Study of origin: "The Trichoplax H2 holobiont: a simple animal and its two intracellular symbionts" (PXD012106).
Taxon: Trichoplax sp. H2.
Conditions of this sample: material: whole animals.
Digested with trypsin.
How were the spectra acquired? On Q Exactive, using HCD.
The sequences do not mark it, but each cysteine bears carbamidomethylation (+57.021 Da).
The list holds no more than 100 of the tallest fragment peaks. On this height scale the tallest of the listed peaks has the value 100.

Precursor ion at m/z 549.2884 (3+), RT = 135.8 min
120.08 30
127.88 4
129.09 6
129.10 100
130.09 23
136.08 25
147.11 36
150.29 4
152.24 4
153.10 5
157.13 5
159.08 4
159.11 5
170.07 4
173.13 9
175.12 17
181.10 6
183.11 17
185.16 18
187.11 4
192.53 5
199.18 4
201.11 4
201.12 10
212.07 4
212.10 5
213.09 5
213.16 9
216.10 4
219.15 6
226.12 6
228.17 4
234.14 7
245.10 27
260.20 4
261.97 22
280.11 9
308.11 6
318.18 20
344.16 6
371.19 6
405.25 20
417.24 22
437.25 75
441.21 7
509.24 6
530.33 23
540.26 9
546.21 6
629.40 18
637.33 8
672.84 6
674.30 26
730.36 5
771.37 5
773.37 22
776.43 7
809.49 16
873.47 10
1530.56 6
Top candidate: VKDTDDVPM[Oxidation]VLVGNK
Match confidence: confident
Lower-ranked matches: none
PTMs: oxidation on M9; Theoretical neutral mass: 1644.8393 Da; Matched intensity: 53%; Cleavages seen: 9 of 14; Protein match: small monomeric GTPase (TRIADDRAFT_55369, B3RUQ0); Position in protein: 103-117; Observed mass: 1644.843 Da
What each peak is:
ion	m/z
y1-H2O	129.10
y1-NH3	130.09
y1	147.11
b2	228.17
y3	318.18
int VPM[Oxidation]	344.16
y8-CH4SO(2+)	405.25
y4	417.24
y8(2+)	437.25
b9(2+)	509.24
y5	530.33
y6	629.40
b6	674.30
b7	773.37
y7	776.43
y8-CH4SO	809.49